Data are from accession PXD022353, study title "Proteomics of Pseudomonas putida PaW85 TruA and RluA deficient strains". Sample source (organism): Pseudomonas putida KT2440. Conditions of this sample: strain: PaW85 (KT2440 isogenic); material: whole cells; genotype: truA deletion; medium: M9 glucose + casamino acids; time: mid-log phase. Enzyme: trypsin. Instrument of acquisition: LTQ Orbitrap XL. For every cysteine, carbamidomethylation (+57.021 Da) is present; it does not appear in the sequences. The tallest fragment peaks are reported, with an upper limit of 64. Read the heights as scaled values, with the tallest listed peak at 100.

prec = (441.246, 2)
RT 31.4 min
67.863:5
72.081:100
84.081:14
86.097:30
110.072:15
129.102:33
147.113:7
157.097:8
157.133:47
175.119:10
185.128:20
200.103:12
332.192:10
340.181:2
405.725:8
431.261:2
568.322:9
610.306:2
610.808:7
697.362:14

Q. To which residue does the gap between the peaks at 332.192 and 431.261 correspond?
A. For a gap of 99.069, the match is valine (V), with residue mass 99.068.

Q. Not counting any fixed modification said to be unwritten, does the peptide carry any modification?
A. The answer is no.

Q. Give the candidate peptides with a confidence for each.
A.
#1 ALEHVGAGK	firm, 99%

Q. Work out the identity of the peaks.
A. y(1) (147.11); y(4) (332.19); y(5) (431.26); y(6) (568.32); y(7) (697.36); y(8)++ (405.73); b(2) (185.13); y(1)-H2O (129.10); y(7)-H2O++ (340.18); a(2) (157.13); internal-VG (157.10); immonium V (72.08); immonium K-NH3 (84.08); immonium L/I (86.10); immonium H (110.07)